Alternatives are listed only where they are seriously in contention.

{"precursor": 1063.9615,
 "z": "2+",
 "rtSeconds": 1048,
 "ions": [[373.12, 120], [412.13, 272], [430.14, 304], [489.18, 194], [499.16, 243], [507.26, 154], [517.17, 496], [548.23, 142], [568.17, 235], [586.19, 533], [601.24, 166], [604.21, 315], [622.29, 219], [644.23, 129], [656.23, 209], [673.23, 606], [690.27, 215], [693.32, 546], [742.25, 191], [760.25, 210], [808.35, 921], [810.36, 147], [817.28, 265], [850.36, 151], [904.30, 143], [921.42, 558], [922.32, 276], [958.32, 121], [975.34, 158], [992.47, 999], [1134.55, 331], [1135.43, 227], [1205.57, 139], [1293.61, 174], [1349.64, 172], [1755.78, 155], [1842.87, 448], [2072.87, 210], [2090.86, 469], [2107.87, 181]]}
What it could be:
#1 C[Pyro-carbamidomethyl]AASGSSSSGSAAAALDADC[Carbamidomethyl]SLK, 0.70
Observed mass: 2125.908 Da
Identified fragments:
ion	m/z
y(4)	507.26
y(5)	622.29
y(6)	693.32
y(7)	808.35
y(8)	921.42
y(9)	992.47
y(11)	1134.55
y(12)	1205.57
y(14)	1349.64
b(4)	373.12
b(5)	430.14
b(6)	517.17
b(7)	604.21
b(11)	922.32
b(14)	1135.43
b(5)-H2O	412.13
b(6)-H2O	499.16
b(7)-H2O	586.19
b(8)-H2O	673.23
b(9)-H2O	760.25
b(10)-H2O	817.28
b(11)-H2O	904.30
b(12)-H2O	975.34

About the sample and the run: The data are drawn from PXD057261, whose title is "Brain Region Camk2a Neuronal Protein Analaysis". Species sampled: Mus musculus. Protein digestion was performed with trypsin. Note that the instrument was timsTOF Pro.